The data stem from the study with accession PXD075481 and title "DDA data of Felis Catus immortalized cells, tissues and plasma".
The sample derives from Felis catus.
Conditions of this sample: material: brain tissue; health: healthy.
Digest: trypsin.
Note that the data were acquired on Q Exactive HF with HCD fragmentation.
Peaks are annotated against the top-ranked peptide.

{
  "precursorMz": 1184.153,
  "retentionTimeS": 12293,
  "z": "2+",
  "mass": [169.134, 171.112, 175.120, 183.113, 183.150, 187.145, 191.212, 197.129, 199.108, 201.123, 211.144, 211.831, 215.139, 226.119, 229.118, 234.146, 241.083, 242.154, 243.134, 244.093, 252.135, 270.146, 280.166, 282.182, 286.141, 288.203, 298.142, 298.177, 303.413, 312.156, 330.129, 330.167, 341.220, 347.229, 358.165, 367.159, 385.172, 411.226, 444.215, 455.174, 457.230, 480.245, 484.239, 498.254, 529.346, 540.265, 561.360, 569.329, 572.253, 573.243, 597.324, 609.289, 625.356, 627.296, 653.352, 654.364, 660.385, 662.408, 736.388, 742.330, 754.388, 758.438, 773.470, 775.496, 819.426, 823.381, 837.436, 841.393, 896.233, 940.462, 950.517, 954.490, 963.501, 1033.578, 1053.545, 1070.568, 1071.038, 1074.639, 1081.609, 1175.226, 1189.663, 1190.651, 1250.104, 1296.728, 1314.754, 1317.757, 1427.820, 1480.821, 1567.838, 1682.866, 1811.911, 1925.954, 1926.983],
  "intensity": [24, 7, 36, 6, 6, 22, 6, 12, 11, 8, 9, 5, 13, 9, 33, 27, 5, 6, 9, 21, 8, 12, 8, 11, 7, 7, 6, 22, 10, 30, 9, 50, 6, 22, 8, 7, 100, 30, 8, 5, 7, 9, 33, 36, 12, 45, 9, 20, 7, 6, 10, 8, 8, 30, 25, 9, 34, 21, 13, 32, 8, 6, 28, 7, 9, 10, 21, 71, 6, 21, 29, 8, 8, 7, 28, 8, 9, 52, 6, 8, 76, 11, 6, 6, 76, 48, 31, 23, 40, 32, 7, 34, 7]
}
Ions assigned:
y2: 234.146
y3: 347.229
y5: 561.360
y6: 662.408
y7: 775.496
y9: 1033.578
y12: 1314.754
b2: 197.129
b3: 298.177
b5: 484.239
b6: 597.324
b8: 841.393
b9: 940.462
b10: 1053.545
y12-H2O: 1296.728
b3-H2O: 280.166
b8-H2O: 823.381
a2: 169.134
a6: 569.329
int(PTA-H2O): 252.135
int(PTA): 270.146
int(PLA): 282.182
int(AEE): 330.129
int(PTAD): 385.172
int(PLAE): 411.226
int(LEDV): 457.230
int(PTADL): 498.254
int(PLAEE): 540.265
int(PTADLE): 627.296
int(PLAEEI): 653.352
Candidates:
#1 VPTADLEDVLPLAEEITTILSK (prob. 99%)
Monoisotopic mass: 2366.2832 Da; Intensity explained: 42%; Bonds covered: 13 of 21; Protein: Vitamin D-binding protein (GC, A0ABI7XRM3); Position in protein: 243-264; Taxon: Felis catus